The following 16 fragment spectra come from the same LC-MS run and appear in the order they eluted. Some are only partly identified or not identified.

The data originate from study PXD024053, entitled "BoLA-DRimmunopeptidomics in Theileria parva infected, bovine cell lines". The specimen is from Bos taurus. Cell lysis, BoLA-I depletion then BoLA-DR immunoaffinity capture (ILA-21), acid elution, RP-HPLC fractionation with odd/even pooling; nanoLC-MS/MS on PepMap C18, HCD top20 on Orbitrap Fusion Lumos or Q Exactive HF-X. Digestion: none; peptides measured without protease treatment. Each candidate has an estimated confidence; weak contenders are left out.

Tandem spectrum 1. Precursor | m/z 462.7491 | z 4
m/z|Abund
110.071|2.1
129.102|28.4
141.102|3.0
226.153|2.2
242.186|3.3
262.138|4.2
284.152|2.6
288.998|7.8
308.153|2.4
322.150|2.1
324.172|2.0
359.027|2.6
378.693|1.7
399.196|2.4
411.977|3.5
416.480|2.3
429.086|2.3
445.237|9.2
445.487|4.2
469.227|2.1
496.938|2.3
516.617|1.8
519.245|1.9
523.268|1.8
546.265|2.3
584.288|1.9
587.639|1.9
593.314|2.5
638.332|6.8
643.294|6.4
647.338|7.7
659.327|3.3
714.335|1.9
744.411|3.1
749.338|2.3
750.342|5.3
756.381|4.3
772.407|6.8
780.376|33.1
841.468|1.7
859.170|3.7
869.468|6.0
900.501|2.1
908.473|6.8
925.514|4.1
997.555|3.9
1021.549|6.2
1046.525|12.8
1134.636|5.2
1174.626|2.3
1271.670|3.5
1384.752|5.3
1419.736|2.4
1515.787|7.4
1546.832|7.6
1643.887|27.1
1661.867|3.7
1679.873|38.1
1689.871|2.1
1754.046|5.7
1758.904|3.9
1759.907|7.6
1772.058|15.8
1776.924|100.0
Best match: APSRNGMILKPHFHKD
Estimated confidence: 0.99
Mods: none
Species: Bos taurus
Stretches of unproven order: S3-M7, P11-H12, K15-D16
Fragment ions:
262.138 → y2
399.196 → y3
546.265 → y4
780.376 → y6
908.473 → y7
1021.549 → y8
1134.636 → y9
1679.873 → y14
1776.924 → y15
714.335 → b7
1661.867 → y14-H2O
1758.904 → y15-H2O
1759.907 → y15-NH3
141.102 → a2
226.153 → int KP
242.186 → int LK
519.245 → int PHFH
643.294 → int PSRNGM
647.338 → int PHFHK
110.071 → immonium H

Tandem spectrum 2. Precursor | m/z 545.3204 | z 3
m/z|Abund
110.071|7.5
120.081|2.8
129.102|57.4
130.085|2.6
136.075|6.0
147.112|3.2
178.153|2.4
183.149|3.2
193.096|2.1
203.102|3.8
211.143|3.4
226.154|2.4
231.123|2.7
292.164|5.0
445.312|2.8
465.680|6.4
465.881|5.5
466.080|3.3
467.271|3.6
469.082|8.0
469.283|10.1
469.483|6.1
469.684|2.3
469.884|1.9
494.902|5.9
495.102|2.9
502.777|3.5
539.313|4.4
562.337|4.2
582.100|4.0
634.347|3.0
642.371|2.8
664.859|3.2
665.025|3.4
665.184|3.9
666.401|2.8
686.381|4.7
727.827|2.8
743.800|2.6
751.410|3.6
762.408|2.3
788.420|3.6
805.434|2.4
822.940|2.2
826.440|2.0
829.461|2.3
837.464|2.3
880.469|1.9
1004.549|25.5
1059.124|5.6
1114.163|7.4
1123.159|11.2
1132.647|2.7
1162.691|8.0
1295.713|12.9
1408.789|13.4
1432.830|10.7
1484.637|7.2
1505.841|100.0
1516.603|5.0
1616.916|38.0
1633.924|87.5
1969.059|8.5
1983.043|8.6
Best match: KPIYKPEQTVKFR
Estimated confidence: 0.90
Mods: none
Species: Bos taurus
Stretches of unproven order: P6-R13
Fragment ions:
1004.549 → y8
502.777 → y8²⁺
1132.647 → y9
1295.713 → y10
1408.789 → y11
1505.841 → y12
226.154 → b2
539.313 → p-H2O³⁺
120.081 → immonium F
136.075 → immonium Y

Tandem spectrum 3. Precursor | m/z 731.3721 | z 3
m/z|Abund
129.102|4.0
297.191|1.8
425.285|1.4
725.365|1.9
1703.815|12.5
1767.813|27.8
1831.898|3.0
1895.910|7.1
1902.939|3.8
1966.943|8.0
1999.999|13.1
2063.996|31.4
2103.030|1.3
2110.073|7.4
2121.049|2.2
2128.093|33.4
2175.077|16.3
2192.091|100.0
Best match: KPAKPMSQMRMATPM(ox)LMRA
Estimated confidence: 0.25
Close rivals: KPAKPMSQMRM(ox)ATPMLMRA, probability 0.20; KPAKPMSQMRMATPMLM(ox)RA, probability 0.15; KPAKPMSQM(ox)RMATPMLMRA, probability 0.15; none of these, probability 0.25
Fragment ions (best match):
1767.813 → y15
1895.910 → y16
1966.943 → y17
2063.996 → y18
297.191 → b3
425.285 → b4
2103.030 → b18
1703.815 → y15-CH4SO
1831.898 → y16-CH4SO
1902.939 → y17-CH4SO
1999.999 → y18-CH4SO
725.365 → p-H2O³⁺
2192.091 → p

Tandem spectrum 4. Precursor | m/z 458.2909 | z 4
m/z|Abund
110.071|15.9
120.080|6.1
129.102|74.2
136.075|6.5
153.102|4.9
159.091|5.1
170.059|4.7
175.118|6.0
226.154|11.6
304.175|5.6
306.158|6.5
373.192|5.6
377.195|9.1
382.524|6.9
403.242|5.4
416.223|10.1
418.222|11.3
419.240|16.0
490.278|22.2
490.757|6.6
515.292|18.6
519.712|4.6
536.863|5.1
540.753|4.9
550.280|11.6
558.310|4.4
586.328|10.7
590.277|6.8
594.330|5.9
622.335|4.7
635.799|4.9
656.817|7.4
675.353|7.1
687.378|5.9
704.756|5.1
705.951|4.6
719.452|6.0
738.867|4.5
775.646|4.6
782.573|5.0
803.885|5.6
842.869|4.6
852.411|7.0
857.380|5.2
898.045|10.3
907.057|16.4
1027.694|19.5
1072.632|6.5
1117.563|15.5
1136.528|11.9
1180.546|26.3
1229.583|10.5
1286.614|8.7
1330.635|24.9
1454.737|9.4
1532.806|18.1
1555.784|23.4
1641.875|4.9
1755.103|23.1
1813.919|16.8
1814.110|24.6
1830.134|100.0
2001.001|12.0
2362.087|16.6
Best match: RFVTGNKILRILKSKG
Estimated confidence: 0.90
Mods: none
Stretches of unproven order: R1-F2, T4-N6, I8-K15
Fragment ions:
1027.694 → y9
304.175 → b2
403.242 → b3
675.353 → b6
1755.103 → b15
1830.134 → p
120.080 → immonium F

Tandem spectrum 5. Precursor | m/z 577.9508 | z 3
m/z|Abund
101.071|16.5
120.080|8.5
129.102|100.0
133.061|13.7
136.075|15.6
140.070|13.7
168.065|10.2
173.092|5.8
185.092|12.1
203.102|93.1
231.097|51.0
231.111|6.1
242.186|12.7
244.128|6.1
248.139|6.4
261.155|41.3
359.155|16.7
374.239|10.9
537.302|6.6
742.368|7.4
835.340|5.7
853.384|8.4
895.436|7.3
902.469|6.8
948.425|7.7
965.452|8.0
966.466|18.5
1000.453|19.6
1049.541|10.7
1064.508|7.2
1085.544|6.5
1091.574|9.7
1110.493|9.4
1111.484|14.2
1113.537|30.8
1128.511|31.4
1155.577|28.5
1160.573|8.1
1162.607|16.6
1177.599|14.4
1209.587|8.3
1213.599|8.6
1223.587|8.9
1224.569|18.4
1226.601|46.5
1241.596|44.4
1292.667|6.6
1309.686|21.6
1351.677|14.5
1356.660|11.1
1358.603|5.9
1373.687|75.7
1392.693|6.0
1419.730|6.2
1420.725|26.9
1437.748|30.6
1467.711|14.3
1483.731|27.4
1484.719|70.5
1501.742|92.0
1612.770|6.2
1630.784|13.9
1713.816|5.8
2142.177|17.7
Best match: TEQFASM(ox)RDLYIKN
Estimated confidence: 0.99
Mods: oxidation on M7
Stretches of unproven order: F4-A5, S6-L10
Fragment ions:
133.061 → y1
261.155 → y2
374.239 → y3
537.302 → y4
1155.577 → y9
1373.687 → y11
1501.742 → y12
1630.784 → y13
231.097 → b2
359.155 → b3
1358.603 → b11
244.128 → y2-NH3
1091.574 → y9-CH4SO
1209.587 → y10-NH3
1309.686 → y11-CH4SO
1356.660 → y11-NH3
1437.748 → y12-CH4SO
1483.731 → y12-H2O
1484.719 → y12-NH3
742.368 → y12-H2O²⁺
1612.770 → y13-H2O
203.102 → a2
242.186 → int IK
101.071 → immonium Q
120.080 → immonium F
136.075 → immonium Y

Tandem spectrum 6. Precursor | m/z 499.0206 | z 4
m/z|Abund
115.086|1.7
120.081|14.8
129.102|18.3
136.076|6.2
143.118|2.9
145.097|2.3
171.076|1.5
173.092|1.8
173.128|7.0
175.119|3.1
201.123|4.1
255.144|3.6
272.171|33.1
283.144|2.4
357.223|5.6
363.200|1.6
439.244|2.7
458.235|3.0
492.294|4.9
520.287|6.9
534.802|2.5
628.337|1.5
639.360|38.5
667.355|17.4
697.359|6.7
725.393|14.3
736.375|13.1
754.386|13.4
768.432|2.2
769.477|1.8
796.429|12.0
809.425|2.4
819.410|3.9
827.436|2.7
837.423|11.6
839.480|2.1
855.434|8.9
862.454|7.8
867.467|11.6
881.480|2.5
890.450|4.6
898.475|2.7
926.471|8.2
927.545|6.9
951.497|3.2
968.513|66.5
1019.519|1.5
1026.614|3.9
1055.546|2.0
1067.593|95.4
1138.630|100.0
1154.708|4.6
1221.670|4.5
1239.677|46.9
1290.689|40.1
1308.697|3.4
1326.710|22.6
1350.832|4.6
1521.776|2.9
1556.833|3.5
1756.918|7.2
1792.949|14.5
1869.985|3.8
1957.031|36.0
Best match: SLRYFSTAVSRPGLGEPR
Estimated confidence: 0.99
Mods: none
Stretches of unproven order: S1-L2, V9-R11, G13-L14, G15-E16
Fragment ions:
175.119 → y1
272.171 → y2
458.235 → y4
628.337 → y6
725.393 → y7
363.200 → y7²⁺
1067.593 → y10
1138.630 → y11
1239.677 → y12
1326.710 → y13
1792.949 → y16
201.123 → b2
357.223 → b3
520.287 → b4
667.355 → b5
754.386 → b6
855.434 → b7
926.471 → b8
255.144 → y2-NH3
951.497 → y9-NH3
1221.670 → y12-H2O
1308.697 → y13-H2O
736.375 → b6-H2O
837.423 → b7-H2O
173.128 → a2
492.294 → a4
639.360 → a5
827.436 → a7
898.475 → a8
145.097 → int TA-CO
173.092 → int TA
120.081 → immonium F
136.076 → immonium Y

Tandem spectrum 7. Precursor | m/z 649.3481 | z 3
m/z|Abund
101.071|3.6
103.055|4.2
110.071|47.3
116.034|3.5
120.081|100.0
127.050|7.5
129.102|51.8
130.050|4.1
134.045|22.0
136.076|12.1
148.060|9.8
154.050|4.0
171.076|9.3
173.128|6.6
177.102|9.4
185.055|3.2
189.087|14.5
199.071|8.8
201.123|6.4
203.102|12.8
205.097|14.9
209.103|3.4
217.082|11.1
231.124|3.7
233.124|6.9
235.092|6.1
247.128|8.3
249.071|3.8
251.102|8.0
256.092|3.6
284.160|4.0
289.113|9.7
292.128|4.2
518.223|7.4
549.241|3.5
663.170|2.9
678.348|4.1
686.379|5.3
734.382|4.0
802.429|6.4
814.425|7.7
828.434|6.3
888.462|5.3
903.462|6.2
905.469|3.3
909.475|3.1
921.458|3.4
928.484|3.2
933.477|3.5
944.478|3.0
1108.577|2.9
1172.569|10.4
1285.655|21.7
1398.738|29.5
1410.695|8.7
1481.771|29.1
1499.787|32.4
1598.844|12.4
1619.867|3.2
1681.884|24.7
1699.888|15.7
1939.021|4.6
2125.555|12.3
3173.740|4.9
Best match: LDQKM(ox)RPATDILTVTVE
Estimated confidence: 0.90
Mods: oxidation on M5
Stretches of unproven order: L1-D10
Fragment ions:
148.060 → y1
247.128 → y2
1172.569 → b10
1285.655 → b11
1398.738 → b12
1499.787 → b13
1598.844 → b14
1699.888 → b15
130.050 → y1-H2O
1108.577 → b10-CH4SO
1481.771 → b13-H2O
1681.884 → b15-H2O
201.123 → a2
101.071 → immonium Q

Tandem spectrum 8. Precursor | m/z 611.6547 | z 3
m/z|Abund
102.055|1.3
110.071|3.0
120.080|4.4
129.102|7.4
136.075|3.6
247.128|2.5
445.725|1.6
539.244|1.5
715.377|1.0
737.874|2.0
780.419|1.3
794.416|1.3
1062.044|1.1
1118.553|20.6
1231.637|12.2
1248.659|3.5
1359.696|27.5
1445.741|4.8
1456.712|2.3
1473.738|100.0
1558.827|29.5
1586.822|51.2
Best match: IRAYRDDIDLQNLID
Estimated confidence: 0.90
Mods: none
Species: Bos taurus
Stretches of unproven order: I1-D7, I8-D9, I14-D15
Fragment ions:
247.128 → y2
445.725 → b7²⁺
1118.553 → b9
1231.637 → b10
1359.696 → b11
1473.738 → b12
1586.822 → b13
1456.712 → b12-NH3
1445.741 → a12
1558.827 → a13
136.075 → immonium Y

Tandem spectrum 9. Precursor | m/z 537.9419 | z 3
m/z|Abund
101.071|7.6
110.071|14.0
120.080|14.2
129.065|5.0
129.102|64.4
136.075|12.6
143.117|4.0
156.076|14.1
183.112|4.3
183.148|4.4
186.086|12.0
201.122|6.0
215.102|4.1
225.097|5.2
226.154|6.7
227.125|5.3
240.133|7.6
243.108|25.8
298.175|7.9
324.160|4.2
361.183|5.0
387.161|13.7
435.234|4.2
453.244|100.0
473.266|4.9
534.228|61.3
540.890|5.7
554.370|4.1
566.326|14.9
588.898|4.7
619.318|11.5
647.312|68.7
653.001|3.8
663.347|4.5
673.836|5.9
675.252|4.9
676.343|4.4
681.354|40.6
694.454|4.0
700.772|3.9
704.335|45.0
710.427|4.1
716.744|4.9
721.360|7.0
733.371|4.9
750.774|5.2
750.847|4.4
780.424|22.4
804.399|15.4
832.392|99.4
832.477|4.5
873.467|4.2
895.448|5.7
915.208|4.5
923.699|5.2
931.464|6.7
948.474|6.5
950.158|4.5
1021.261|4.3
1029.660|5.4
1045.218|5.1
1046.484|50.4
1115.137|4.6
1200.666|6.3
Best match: RDDFLGQVDIPLSH
Estimated confidence: 0.99
Mods: none
Species: Bos taurus
Stretches of unproven order: R1-D3, P11-L12
Fragment ions:
156.076 → y1
243.108 → y2
453.244 → y4
227.125 → y4²⁺
566.326 → y5
681.354 → y6
780.424 → y7
387.161 → b3
534.228 → b4
647.312 → b5
324.160 → b5²⁺
704.335 → b6
832.392 → b7
931.464 → b8
1046.484 → b9
225.097 → y2-H2O
435.234 → y4-H2O
663.347 → y6-H2O
948.474 → y9-NH3
619.318 → a5
676.343 → a6
804.399 → a7
183.112 → int LS-H2O
186.086 → int GQ
201.122 → int LS
215.102 → int VD
298.175 → int PLS
101.071 → immonium Q
110.071 → immonium H
120.080 → immonium F

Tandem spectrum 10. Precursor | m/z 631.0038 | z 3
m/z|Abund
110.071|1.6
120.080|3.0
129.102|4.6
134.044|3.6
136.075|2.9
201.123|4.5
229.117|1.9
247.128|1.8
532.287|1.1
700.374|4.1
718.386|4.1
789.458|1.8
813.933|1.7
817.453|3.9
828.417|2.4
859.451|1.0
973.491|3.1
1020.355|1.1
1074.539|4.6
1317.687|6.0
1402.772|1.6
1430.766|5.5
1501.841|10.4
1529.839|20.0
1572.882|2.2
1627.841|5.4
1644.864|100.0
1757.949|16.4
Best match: DRIFVSVTNERLVDLD
Estimated confidence: 0.99
Mods: none
Stretches of unproven order: D1-F4, V5-S6, E10-R11
Fragment ions:
134.044 → y1
247.128 → y2
859.451 → y7
973.491 → y8
1074.539 → y9
532.287 → b4
718.386 → b6
817.453 → b7
1317.687 → b11
1430.766 → b12
1529.839 → b13
1644.864 → b14
1757.949 → b15
229.117 → y2-H2O
700.374 → b6-H2O
1627.841 → b14-NH3
813.933 → b14-H2O²⁺
789.458 → a7
1402.772 → a12
1501.841 → a13
201.123 → int VT
120.080 → immonium F

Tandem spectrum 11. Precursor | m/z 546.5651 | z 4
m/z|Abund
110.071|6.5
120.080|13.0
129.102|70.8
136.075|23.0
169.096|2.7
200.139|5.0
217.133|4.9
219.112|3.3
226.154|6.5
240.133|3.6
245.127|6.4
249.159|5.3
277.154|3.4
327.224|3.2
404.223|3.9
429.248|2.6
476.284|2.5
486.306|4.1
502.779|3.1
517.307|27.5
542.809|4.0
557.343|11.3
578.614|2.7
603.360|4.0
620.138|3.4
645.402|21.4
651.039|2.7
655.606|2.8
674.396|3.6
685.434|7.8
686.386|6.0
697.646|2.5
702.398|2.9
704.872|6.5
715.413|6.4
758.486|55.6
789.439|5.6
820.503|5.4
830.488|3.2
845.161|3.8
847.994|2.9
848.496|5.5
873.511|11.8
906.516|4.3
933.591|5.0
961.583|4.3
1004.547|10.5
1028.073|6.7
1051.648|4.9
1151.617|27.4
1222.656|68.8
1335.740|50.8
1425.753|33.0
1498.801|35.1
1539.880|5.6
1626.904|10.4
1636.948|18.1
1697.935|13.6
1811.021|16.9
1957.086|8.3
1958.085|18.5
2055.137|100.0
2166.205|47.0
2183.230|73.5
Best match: KPFLAKYLAFMDLKLRAAS
Estimated confidence: 0.99
Mods: none
Species: Bos taurus
Stretches of unproven order: R16-S19
Fragment ions:
404.223 → y4
517.307 → y5
645.402 → y6
758.486 → y7
873.511 → y8
1004.547 → y9
502.779 → y9²⁺
1151.617 → y10
1222.656 → y11
1335.740 → y12
1498.801 → y13
1626.904 → y14
1697.935 → y15
1811.021 → y16
1958.085 → y17
2055.137 → y18
1028.073 → y18²⁺
226.154 → b2
486.306 → b4
557.343 → b5
685.434 → b6
848.496 → b7
961.583 → b8
1425.753 → b12
830.488 → b7-H2O
704.872 → b12-NH3²⁺
820.503 → a7
933.591 → a8
2183.230 → p
200.139 → int AK
217.133 → int PF-CO
219.112 → int AF
245.127 → int PF
249.159 → int YL-CO
277.154 → int YL
429.248 → int PFLA
476.284 → int LAKY
120.080 → immonium F
136.075 → immonium Y

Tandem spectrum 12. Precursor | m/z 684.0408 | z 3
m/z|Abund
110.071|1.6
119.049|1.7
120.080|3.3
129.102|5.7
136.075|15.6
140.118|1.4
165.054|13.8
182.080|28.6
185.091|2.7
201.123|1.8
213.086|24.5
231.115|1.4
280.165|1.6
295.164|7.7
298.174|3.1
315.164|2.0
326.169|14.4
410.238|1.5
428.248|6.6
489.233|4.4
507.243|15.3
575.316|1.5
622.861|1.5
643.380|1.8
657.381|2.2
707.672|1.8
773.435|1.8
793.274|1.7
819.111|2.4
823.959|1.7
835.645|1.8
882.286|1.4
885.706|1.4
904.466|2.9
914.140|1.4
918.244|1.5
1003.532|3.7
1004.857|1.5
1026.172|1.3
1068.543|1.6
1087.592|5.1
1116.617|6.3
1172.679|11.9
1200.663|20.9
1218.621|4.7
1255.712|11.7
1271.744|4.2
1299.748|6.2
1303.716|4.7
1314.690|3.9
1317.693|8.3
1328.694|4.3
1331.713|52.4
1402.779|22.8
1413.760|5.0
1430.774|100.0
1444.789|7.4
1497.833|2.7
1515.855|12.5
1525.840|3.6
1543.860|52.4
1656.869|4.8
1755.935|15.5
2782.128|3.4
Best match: ADKIFLERNIMVIPDLY
Estimated confidence: 0.99
Mods: none
Species: Bos taurus
Stretches of unproven order: A1-K3, L6-N9, P14-D15
Fragment ions:
182.080 → y1
295.164 → y2
507.243 → y4
315.164 → b3
428.248 → b4
575.316 → b5
1087.592 → b9
1200.663 → b10
1331.713 → b11
1430.774 → b12
1543.860 → b13
1755.935 → b15
489.233 → y4-H2O
410.238 → b4-H2O
1314.690 → b11-NH3
1413.760 → b12-NH3
1525.840 → b13-H2O
1172.679 → a10
1303.716 → a11
1402.779 → a12
185.091 → int PD-CO
213.086 → int PD
231.115 → int MV
326.169 → int IPD
120.080 → immonium F
136.075 → immonium Y

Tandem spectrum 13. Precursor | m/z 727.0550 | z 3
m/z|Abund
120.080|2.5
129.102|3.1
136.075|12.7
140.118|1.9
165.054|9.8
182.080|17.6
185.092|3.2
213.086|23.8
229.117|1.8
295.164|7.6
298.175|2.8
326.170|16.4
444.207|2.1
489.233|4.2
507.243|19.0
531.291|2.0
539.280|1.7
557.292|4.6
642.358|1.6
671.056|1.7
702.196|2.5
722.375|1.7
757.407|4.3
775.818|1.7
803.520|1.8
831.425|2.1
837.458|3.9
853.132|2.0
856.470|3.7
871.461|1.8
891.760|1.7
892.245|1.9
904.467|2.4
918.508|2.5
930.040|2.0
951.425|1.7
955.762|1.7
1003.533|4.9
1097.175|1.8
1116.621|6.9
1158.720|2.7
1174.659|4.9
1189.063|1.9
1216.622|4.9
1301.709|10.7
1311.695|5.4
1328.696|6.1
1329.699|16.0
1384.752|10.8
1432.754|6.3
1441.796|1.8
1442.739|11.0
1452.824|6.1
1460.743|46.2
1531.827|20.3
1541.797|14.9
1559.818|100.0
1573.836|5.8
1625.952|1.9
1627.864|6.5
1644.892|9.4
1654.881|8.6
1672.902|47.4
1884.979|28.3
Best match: EADKIFLERNIMVIPDLY
Estimated confidence: 0.99
Mods: none
Species: Bos taurus
Stretches of unproven order: E1-K4, F6-N10, P15-D16
Fragment ions:
182.080 → y1
295.164 → y2
507.243 → y4
444.207 → b4
557.292 → b5
1216.622 → b10
1329.699 → b11
1460.743 → b12
1559.818 → b13
1672.902 → b14
1884.979 → b16
489.233 → y4-H2O
539.280 → b5-H2O
1311.695 → b11-H2O
1442.739 → b12-H2O
1541.797 → b13-H2O
1654.881 → b14-H2O
1301.709 → a11
1432.754 → a12
1531.827 → a13
185.092 → int PD-CO
213.086 → int PD
229.117 → int DL
326.170 → int IPD
120.080 → immonium F
136.075 → immonium Y

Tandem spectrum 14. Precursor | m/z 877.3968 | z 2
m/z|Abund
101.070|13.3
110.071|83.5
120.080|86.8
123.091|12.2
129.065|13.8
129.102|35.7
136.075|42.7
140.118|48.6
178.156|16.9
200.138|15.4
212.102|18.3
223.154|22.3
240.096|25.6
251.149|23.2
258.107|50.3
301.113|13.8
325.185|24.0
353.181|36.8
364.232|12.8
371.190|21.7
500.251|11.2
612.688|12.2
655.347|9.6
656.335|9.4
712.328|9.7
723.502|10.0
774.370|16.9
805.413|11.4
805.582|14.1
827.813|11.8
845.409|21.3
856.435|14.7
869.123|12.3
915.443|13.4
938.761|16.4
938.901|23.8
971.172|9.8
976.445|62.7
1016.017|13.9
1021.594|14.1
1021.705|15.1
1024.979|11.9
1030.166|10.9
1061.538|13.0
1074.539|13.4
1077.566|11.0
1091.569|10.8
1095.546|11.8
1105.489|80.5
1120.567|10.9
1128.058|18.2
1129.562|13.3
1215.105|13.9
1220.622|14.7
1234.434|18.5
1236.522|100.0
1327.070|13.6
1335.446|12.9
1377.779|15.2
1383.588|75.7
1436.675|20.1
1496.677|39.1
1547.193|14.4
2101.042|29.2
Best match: EQLFMEMADRLAQDG
Estimated confidence: 0.99
Mods: none
Species: Bos taurus
Stretches of unproven order: E1-Q2, D9-G15
Fragment ions:
774.370 → y7
845.409 → y8
976.445 → y9
1105.489 → y10
1236.522 → y11
1383.588 → y12
1496.677 → y13
258.107 → b2
371.190 → b3
301.113 → y3-H2O
240.096 → b2-H2O
353.181 → b3-H2O
500.251 → b4-H2O
101.070 → immonium Q
120.080 → immonium F

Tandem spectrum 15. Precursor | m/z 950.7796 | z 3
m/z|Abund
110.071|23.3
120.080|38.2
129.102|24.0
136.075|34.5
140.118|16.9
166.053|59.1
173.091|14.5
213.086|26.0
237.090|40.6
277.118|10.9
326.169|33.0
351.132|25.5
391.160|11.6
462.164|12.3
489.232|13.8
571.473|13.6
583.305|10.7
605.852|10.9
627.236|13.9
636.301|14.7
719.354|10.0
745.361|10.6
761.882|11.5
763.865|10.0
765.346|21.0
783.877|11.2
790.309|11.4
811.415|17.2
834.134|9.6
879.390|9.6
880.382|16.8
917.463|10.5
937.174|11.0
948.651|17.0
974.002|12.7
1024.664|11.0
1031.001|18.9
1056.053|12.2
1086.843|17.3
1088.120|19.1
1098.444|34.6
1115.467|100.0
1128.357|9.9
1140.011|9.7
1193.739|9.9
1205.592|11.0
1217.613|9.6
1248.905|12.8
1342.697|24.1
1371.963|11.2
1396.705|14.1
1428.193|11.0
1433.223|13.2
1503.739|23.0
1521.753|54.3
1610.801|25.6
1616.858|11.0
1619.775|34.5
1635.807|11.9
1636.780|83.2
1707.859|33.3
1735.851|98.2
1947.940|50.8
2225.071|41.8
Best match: DPKELDKVFNDYTAVPDLYFENAM(ox)
Estimated confidence: 0.90
Mods: oxidation on M24
Stretches of unproven order: D1-P2, K3-L5, D6-A14, P16-D17, F20-E21
Fragment ions:
166.053 → y1
237.090 → y2
351.132 → y3
627.236 → y5
790.309 → y6
1115.467 → y9
213.086 → b2
583.305 → b5
1636.780 → b14
1735.851 → b15
1947.940 → b17
1031.001 → b18²⁺
173.091 → y2-CH4SO
462.164 → y4-H2O
1098.444 → y9-NH3
1707.859 → a15
277.118 → int FE
326.169 → int PDL
391.160 → int FEN
489.232 → int PDLY
636.301 → int PDLYF
765.346 → int PDLYFE
120.080 → immonium F
136.075 → immonium Y

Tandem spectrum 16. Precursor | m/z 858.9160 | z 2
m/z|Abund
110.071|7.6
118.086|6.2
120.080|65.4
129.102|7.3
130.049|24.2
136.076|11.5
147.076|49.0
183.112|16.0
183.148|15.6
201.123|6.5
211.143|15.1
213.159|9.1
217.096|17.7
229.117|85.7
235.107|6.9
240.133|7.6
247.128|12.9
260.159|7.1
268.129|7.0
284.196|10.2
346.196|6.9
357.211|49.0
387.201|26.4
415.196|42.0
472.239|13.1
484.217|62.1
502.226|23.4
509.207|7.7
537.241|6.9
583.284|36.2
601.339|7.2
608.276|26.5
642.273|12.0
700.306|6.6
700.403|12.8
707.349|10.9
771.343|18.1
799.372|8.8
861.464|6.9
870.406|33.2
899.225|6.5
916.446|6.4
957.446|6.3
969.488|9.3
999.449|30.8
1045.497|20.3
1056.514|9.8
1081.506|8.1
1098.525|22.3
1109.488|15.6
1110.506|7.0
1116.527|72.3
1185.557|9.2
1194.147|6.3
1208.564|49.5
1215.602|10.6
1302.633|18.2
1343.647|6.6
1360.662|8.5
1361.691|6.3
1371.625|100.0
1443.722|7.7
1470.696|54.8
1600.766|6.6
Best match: (pyro)-QGVFSVAENGHVYVEV
Estimated confidence: 0.99
Mods: cyclisation to pyroglutamate on the N-terminus
Species: Bos taurus
Stretches of unproven order: Q1-V3, N9-H11
Fragment ions:
118.086 → y1
247.128 → y2
346.196 → y3
916.446 → y8
1045.497 → y9
1116.527 → y10
1215.602 → y11
1302.633 → y12
268.129 → b3
415.196 → b4
502.226 → b5
1109.488 → b11
1208.564 → b12
1371.625 → b13
1470.696 → b14
229.117 → y2-H2O
1098.525 → y10-H2O
484.217 → b5-H2O
583.284 → b6-H2O
240.133 → a3
387.201 → a4
1081.506 → a11
217.096 → int FS-H2O
235.107 → int FS
110.071 → immonium H
120.080 → immonium F
136.076 → immonium Y